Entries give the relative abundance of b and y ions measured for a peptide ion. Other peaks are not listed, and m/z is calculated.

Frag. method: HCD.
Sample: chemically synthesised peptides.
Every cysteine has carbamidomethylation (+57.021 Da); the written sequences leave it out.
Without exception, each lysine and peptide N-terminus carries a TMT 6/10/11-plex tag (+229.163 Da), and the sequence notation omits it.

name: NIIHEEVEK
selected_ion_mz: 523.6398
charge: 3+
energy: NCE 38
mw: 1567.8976
mz: [344.213, 354.224, 376.276, 418.745, 457.297, 483.266, 505.318, 532.801, 570.381, 604.387, 733.429, 862.472, 965.525, 999.531]
RelativeIntensity: [27, 39, 36, 28, 81, 23, 45, 2, 100, 29, 23, 14, 1, 2]
annotation: ["b1", "b4^2", "y1", "b5^2", "b2", "b6^2", "y2", "b7^2", "b3", "y3", "y4", "y5", "b6", "y6"]

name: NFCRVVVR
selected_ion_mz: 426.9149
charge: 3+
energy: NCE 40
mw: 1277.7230
mz: [175.119, 274.187, 314.716, 344.213, 373.256, 394.732, 404.210, 453.745, 468.266, 472.324, 491.282, 503.279, 651.312]
RelativeIntensity: [100, 11, 1, 29, 15, 2, 20, 6, 3, 14, 13, 4, 5]
annotation: ["y1", "y2", "y5^2", "b1", "y3", "y6^2", "b4^2", "b5^2", "y7^2", "y4", "b2", "b6^2", "b3"]

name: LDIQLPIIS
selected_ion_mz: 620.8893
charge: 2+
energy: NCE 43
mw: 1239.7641
mz: [219.134, 343.254, 429.271, 458.281, 571.365, 699.424, 812.508, 909.561, 1022.645]
RelativeIntensity: [8, 6, 1, 48, 35, 100, 48, 5, 2]
annotation: ["y2", "b1", "y4", "b2", "b3", "b4", "b5", "b6", "b7"]